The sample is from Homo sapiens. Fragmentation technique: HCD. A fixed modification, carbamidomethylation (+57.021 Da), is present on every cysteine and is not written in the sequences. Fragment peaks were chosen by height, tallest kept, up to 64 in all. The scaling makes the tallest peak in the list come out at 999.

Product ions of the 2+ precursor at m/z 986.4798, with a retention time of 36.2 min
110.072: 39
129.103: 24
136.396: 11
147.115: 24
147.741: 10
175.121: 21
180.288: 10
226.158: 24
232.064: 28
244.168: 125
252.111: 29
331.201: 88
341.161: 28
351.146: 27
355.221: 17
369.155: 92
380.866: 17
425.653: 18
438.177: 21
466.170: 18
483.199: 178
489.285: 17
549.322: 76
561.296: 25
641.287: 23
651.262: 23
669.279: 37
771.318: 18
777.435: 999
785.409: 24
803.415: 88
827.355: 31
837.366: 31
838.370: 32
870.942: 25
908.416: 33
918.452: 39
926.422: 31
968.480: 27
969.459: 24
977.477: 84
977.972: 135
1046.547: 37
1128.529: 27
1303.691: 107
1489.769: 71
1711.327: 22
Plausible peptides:
1. SGSHNWGTVKDELTESPK (confidence 99%)
Mods: none; Calculated mass: 1970.9334 Da; Share of listed intensity explained: 51%; Neutral mass: 1970.945 Da; Order taken from the database: S1-S3, G7-T8, E12-L13, T14-E15
Assigned peaks:
- 110.072: immonium H
- 129.103: y(1)-18
- 147.115: y(1)
- 226.158: y(2)-18
- 244.168: y(2)
- 252.111: HN internal
- 331.201: y(3)
- 341.161: a(4)
- 351.146: b(4)-18
- 369.155: b(4)
- 466.170: b(5)-17
- 483.199: b(5)
- 561.296: y(5)
- 641.287: b(12)-17^2
- 651.262: b(6)-18
- 669.279: b(6)
- 785.409: y(7)-18
- 803.415: y(7)
- 827.355: b(8)
- 870.942: y(15)^2
- 908.416: b(9)-18
- 918.452: y(8)
- 926.422: b(9)
- 977.477: prec-18^2
- 977.972: prec-17^2
- 1046.547: y(9)
- 1303.691: y(12)
- 1489.769: y(13)